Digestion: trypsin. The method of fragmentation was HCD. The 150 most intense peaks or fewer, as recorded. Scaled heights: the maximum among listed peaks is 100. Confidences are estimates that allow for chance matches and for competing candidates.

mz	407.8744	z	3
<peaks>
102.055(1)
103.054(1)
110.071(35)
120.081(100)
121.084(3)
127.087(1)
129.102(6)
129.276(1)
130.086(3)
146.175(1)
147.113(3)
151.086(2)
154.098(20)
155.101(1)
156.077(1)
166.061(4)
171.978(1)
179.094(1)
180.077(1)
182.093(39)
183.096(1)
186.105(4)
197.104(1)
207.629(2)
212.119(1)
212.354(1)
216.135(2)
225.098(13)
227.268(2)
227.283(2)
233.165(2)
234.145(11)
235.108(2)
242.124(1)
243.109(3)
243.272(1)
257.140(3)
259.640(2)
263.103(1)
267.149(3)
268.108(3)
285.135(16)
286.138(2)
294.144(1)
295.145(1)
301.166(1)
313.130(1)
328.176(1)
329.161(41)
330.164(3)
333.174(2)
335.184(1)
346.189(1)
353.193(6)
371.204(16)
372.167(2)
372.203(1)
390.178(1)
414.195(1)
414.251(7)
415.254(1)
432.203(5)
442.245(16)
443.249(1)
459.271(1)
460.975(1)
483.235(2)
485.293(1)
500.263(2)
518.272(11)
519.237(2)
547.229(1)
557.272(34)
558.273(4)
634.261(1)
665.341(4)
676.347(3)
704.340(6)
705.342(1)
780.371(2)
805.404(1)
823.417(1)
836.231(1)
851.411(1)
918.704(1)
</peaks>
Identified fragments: -
Likeliest peptide: not identified